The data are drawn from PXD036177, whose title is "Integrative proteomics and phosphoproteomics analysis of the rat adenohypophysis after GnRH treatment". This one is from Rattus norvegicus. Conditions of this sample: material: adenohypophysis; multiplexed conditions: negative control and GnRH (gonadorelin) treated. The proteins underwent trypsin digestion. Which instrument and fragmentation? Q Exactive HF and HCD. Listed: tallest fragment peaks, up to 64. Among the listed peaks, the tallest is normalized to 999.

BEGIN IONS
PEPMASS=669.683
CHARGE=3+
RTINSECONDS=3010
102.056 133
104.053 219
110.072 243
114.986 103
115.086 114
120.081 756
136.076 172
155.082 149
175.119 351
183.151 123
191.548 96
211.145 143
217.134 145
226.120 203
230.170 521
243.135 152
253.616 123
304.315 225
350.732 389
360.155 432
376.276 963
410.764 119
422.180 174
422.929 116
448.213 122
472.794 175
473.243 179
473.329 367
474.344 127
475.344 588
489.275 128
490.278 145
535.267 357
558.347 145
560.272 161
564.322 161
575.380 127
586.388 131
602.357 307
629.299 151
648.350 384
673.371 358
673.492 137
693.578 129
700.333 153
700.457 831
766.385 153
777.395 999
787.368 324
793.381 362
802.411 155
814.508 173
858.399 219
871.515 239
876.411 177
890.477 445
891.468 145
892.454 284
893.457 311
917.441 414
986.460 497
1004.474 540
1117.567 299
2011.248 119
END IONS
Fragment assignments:
175.119 → y1
422.180 → y3
535.267 → y4
648.350 → y5
777.395 → y6
890.477 → y7
558.347 → b4
673.371 → b5
802.411 → b6
917.441 → b7
1004.474 → b8
1117.567 → b9
986.460 → b8-H2O
102.056 → immonium E
230.170 → whole tag
Best hit: [+229.1629]-GLGTDEDSLIEIIC[+57.0215]SR [99%]
PTMs: a TMT 6/10/11-plex tag on the N-terminus and carbamidomethylation on C14
Molecular formula: C81[13C]4H144N21[15N]O31S
Bond coverage: 11 of 15
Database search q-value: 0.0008
Measured neutral mass: 2006.027 Da
Residues whose order the peaks leave open: G1-T4, C14-S15